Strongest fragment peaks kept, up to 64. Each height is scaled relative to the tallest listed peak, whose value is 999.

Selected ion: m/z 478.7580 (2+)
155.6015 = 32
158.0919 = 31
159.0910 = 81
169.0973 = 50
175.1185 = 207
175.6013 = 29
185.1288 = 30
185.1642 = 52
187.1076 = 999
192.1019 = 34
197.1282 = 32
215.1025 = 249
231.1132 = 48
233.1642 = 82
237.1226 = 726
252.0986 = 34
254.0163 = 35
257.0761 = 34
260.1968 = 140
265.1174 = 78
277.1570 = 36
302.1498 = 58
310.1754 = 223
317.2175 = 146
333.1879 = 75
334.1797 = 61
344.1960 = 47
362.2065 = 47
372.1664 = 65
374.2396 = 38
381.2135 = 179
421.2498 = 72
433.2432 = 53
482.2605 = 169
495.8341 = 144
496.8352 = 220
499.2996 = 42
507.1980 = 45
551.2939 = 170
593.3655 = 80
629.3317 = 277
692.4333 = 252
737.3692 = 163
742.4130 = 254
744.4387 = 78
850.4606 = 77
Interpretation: DVLFTAYK
Assignment confidence: almost certain, 99%
Competing matches: none found
Molecular formula: C46H69N9O13
Protein's organism: Pseudomonas aeruginosa
Neutral mass: 955.501 Da
Residues the ladder does not order: D1-V2, Y7-K8
Explained peaks: 187.1076 a2; 215.1025 b2; 310.1754 y2; 344.1960 LFT-H2O internal; 362.2065 LFT internal; 381.2135 y3; 433.2432 LFTA internal; 482.2605 y4; 629.3317 y5; 742.4130 y6
Likely also present: GDTNGHLWAFSAR (3+, m/z 477.90): 175.1185 y1; 333.1879 y3; 551.2939 y5; 737.3692 y6; 850.4606 y7

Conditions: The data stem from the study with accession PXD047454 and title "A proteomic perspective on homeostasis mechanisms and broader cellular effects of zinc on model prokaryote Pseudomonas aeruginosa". The sample was sourced from Pseudomonas aeruginosa PAO1. The sample: material: cells; medium: M9 minimal medium; time: 16 h (mid-log phase). Digestion was done with trypsin. Data acquired on Q Exactive.